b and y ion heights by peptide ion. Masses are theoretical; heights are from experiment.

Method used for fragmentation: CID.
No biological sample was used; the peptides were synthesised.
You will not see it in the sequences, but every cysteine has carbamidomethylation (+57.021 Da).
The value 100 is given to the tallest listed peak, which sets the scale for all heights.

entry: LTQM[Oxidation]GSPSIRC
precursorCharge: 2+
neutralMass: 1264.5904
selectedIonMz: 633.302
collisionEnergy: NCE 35
mz: [179.048,215.139,316.663,335.150,343.198,448.234,462.207,490.233,526.237,535.266,544.282,547.254,576.760,719.350,731.339,776.372,818.371,923.407,931.455,1051.466,1087.556]
rel_int: [2.0,2.0,3.0,49.0,6.0,12.0,2.0,22.0,100.0,21.0,33.0,9.0,36.0,22.0,1.0,57.0,2.0,44.0,18.0,8.0,14.0]
assignment: ["y_1","b_2","y_5^2+","y_2","b_3","y_3","y_8^2+","b_4","y_9^2+","y_4","b_10^2+","b_5","y_10^2+","y_6","b_7","y_7","b_8","y_8","b_9","y_9","b_10"]

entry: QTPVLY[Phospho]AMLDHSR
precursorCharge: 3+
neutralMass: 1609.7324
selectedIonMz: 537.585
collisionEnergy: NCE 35
mz: [200.109,230.114,262.151,314.164,379.684,399.210,415.203,514.237,593.260,627.321,642.794,691.320,741.844,984.426]
rel_int: [2.7,6.8,2.7,2.7,5.4,4.1,6.8,12.2,29.7,5.4,9.5,100.0,4.1,2.7]
assignment: ["y_3^2+","b_2","y_2","y_5^2+","y_6^2+","y_3","y_7^2+","y_4","y_9^2+","y_5","y_10^2+","y_11^2+","y_12^2+","b_8"]

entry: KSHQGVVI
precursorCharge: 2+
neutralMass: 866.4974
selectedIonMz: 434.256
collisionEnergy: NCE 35
mz: [132.102,231.170,319.174,353.193,368.709,370.208,481.252,515.319,637.342,652.378,736.410,739.410]
rel_int: [2.0,13.0,8.0,5.0,100.0,2.0,4.0,3.0,22.0,2.0,11.0,2.0]
assignment: ["y_1","y_2","b_6^2+","b_3","b_7^2+","y_7^2+","b_4","y_5","b_6","y_6","b_7","y_7"]

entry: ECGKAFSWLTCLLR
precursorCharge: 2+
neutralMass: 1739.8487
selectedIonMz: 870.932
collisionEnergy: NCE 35
mz: [288.203,290.081,347.102,390.671,401.287,475.197,483.711,524.784,540.253,546.234,561.318,598.318,633.837,662.365,670.792,693.302,697.884,726.395,727.334,775.449,780.334,783.876,806.410,961.529,966.414,1048.561,1079.498,1180.546,1195.629,1266.666,1340.576,1394.761,1451.783,1453.660,1566.744]
rel_int: [5.4,4.3,2.1,2.1,6.5,6.5,1.1,2.1,1.1,14.0,24.7,2.1,3.2,58.1,2.1,20.4,8.6,52.7,31.2,57.0,12.9,6.5,48.4,39.8,7.5,97.9,9.7,7.5,100.0,95.7,3.2,2.1,5.4,5.4,5.4]
assignment: ["y_2","b_2","b_3","b_7^2+","y_3","b_4","b_8^2+","y_8^2+","b_9^2+","b_5","y_4","y_9^2+","y_10^2+","y_5","b_11^2+","b_6","y_11^2+","y_12^2+","b_12^2+","y_6","b_7","b_13^2+","y_13^2+","y_7","b_8","y_8","b_9","b_10","y_9","y_10","b_11","y_11","y_12","b_12","b_13"]

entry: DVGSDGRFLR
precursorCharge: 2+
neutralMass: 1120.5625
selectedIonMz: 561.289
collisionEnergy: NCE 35
mz: [175.119,215.103,324.701,382.214,425.730,435.271,454.241,474.183,503.775,531.205,648.394,834.374,947.458]
rel_int: [3.0,2.0,32.0,1.0,1.0,3.0,5.0,2.0,100.0,2.0,2.0,1.0,4.0]
assignment: ["y_1","b_2","y_5^2+","y_6^2+","y_7^2+","y_3","y_8^2+","b_5","y_9^2+","b_6","y_5","b_8","b_9"]

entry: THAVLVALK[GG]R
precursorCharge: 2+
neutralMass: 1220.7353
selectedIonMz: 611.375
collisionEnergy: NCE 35
mz: [175.119,239.114,310.151,311.190,346.708,409.219,417.257,456.803,492.322,522.303,524.319,530.341,560.851,601.378,621.372,692.409,700.446,805.493,813.531,912.599,983.636,1047.631]
rel_int: [3.0,48.0,58.0,4.0,2.0,38.0,26.0,1.0,2.0,52.0,3.0,36.0,11.0,96.0,26.0,28.0,69.0,16.0,77.0,52.0,100.0,18.0]
assignment: ["y_1","b_2","b_3","b_6^2+","b_7^2+","b_4","y_2","y_7^2+","y_8^2+","b_5","b_9^2+","y_3","y_9^2+","y_4","b_6","b_7","y_5","b_8","y_6","y_7","y_8","b_9"]

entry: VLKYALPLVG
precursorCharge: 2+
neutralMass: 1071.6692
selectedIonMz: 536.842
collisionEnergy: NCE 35
mz: [175.108,213.160,341.255,385.245,393.250,449.792,487.308,498.329,499.326,504.318,575.355,688.439,732.429,785.492,860.524,898.576]
rel_int: [4.0,4.0,3.0,52.0,3.0,8.0,2.0,20.0,100.0,6.0,15.0,63.0,5.0,4.0,10.0,23.0]
assignment: ["y_2","b_2","b_3","y_4","b_7^2+","b_8^2+","y_9^2+","y_5","b_9^2+","b_4","b_5","b_6","y_7","b_7","y_8","b_8"]

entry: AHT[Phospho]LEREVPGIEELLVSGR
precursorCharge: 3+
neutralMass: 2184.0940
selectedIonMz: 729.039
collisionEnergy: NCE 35
mz: [209.103,232.140,319.172,387.229,390.117,394.676,418.241,451.751,459.197,503.201,508.293,508.732,531.325,536.803,557.258,585.330,632.244,634.864,642.311,644.409,699.385,706.832,771.353,773.452,777.436,788.345,827.895,841.957,884.438,898.499,902.494,917.388,933.972,977.488,989.006,1005.998,1015.578,1016.456,1057.536,1072.600,1169.652,1170.530,1283.614]
rel_int: [2.0,3.0,10.0,2.0,2.0,3.0,27.0,3.0,31.0,4.0,3.0,54.0,30.0,4.0,5.0,100.0,5.0,9.0,23.0,24.0,5.0,17.0,24.0,17.0,8.0,2.0,23.0,14.0,19.0,10.0,23.0,5.0,19.0,3.0,9.0,4.0,3.0,47.0,1.0,7.0,33.0,19.0,2.0]
assignment: ["b_2","y_2","y_3","y_7^2+","b_3","b_6^2+","y_4","y_8^2+","b_7^2+","b_4","y_9^2+","b_8^2+","y_5","y_10^2+","b_9^2+","y_11^2+","b_5","y_12^2+","b_11^2+","y_6","y_13^2+","b_12^2+","b_13^2+","y_7","y_14^2+","b_6","b_14^2+","y_15^2+","b_15^2+","y_16^2+","y_8","b_7","b_16^2+","b_17^2+","y_17^2+","b_18^2+","y_9","b_8","y_18^2+","y_10","y_11","b_10","b_11"]

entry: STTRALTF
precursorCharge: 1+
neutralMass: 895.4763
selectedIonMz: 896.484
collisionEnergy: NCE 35
mz: [446.236,451.255,517.273,607.356,630.357,708.404,731.405,809.452]
rel_int: [32.7,1.8,12.7,12.7,30.9,12.7,100.0,3.6]
assignment: ["b_4","y_4","b_5","y_5","b_6","y_6","b_7","y_7"]

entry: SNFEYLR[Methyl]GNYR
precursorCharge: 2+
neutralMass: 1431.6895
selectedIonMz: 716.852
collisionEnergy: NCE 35
mz: [202.082,338.182,340.185,349.151,396.727,452.225,462.732,478.193,491.243,509.247,542.780,548.265,616.315,629.796,641.257,673.336,679.363,754.341,792.448,924.457,955.511,981.479,1084.553,1095.522,1231.622,1258.585]
rel_int: [3.0,10.0,3.0,11.0,2.0,7.0,3.0,100.0,7.0,94.0,6.0,7.0,23.0,5.0,18.0,15.0,11.0,7.0,2.0,41.0,2.0,4.0,2.0,22.0,6.0,29.0]
assignment: ["b_2","y_2","y_5^2+","b_3","y_6^2+","y_3","b_7^2+","b_4","b_8^2+","y_4","y_8^2+","b_9^2+","y_9^2+","b_10^2+","b_5","y_10^2+","y_5","b_6","y_6","b_7","y_7","b_8","y_8","b_9","y_9","b_10"]

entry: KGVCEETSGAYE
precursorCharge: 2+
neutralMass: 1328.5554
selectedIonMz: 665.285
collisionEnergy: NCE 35
mz: [285.192,311.124,439.182,445.223,510.227,526.214,574.265,591.758,627.262,703.308,756.305,804.356,885.347,891.388,948.409,1019.446,1045.378,1182.510]
rel_int: [1.0,40.0,3.0,3.0,15.0,6.0,8.0,57.0,5.0,6.0,2.0,10.0,1.0,8.0,4.0,100.0,2.0,24.0]
assignment: ["b_3","y_2","y_4","b_4","b_10^2+","y_5","b_5","b_11^2+","y_6","b_6","y_7","b_7","y_8","b_8","b_9","b_10","y_9","b_11"]

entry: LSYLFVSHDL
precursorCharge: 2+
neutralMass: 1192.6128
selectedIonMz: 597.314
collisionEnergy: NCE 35
mz: [201.123,247.129,364.187,384.188,471.220,474.253,477.271,497.256,531.766,540.772,570.288,624.339,717.357,723.408,810.440,830.441,947.499,993.504,1062.526,1080.536]
rel_int: [7.0,9.0,23.0,16.0,52.0,2.0,23.0,22.0,30.0,3.0,60.0,17.0,100.0,19.0,6.0,35.0,19.0,37.0,12.0,9.0]
assignment: ["b_2","y_2","b_3","y_3","y_4","b_8^2+","b_4","y_8^2+","b_9^2+","y_9^2+","y_5","b_5","y_6","b_6","b_7","y_7","b_8","y_8","b_9","y_9"]

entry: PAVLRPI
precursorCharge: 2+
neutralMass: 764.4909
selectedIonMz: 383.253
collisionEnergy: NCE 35
mz: [132.102,169.097,229.155,268.166,269.179,317.705,498.340,537.351,597.408,634.404,668.445]
rel_int: [21.0,53.0,9.0,23.0,5.0,17.0,49.0,9.0,100.0,29.0,29.0]
assignment: ["y_1","b_2","y_2","b_3","b_5^2+","b_6^2+","y_4","b_5","y_5","b_6","y_6"]

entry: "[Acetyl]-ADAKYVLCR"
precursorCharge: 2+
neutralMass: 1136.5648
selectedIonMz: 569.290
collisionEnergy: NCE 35
mz: [175.119,229.082,274.155,296.142,300.119,335.150,345.676,355.686,419.734,428.214,448.234,455.252,482.234,512.766,547.302,591.277,690.346,710.365,803.430,838.460,909.497,963.460]
rel_int: [5.0,9.0,3.0,2.0,12.0,9.0,2.0,2.0,17.0,6.0,25.0,51.0,5.0,24.0,51.0,14.0,11.0,100.0,3.0,16.0,2.0,4.0]
assignment: ["y_1","b_2","y_4^2+","b_5^2+","b_3","y_2","b_6^2+","y_5^2+","y_6^2+","b_4","y_3","y_7^2+","b_8^2+","y_8^2+","y_4","b_5","b_6","y_5","b_7","y_6","y_7","b_8"]